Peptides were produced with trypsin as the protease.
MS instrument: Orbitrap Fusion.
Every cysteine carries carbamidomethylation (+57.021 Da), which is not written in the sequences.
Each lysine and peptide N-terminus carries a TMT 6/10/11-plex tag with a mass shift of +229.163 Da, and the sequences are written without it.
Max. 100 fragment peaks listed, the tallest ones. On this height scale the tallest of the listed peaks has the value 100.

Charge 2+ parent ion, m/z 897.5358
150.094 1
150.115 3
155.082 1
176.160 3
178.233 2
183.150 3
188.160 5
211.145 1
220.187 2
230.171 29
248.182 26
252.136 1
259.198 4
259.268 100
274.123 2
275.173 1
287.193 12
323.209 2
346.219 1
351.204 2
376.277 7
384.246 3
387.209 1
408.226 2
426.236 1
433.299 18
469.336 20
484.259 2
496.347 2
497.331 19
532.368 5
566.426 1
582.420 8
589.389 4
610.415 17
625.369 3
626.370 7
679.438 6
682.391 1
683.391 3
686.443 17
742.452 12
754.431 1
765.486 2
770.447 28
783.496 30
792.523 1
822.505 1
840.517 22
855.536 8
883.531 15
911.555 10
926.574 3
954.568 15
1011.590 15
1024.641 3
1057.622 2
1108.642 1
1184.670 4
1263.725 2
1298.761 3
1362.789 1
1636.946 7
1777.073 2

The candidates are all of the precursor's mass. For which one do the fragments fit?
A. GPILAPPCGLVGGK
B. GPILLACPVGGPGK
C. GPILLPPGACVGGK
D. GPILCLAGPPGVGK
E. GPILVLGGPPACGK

It is D, GPILCLAGPPGVGK. b and y ion matches: 8 for A, 9 for B, 8 for C, 19 for D and 7 for E.

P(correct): 0.99
Annotated peaks:
155.08 int GP
183.15 int PI-CO
211.15 int PI
230.17 intact tag
252.14 int GPP
259.20 a1
274.12 int LC
287.19 b1
351.20 int PPGV
376.28 y1
384.25 b2
387.21 int ILC
408.23 int PPGVG
433.30 y2
469.34 a3
484.26 int PILC
497.33 b3
532.37 y3
582.42 a4
589.39 y4
610.42 b4
686.44 y5
742.45 a5
770.45 b5
783.50 y6
840.52 y7
855.54 a6
883.53 b6
911.56 y8
926.57 a7
954.57 b7
1011.59 b8
1024.64 y9
1108.64 b9
1184.67 y10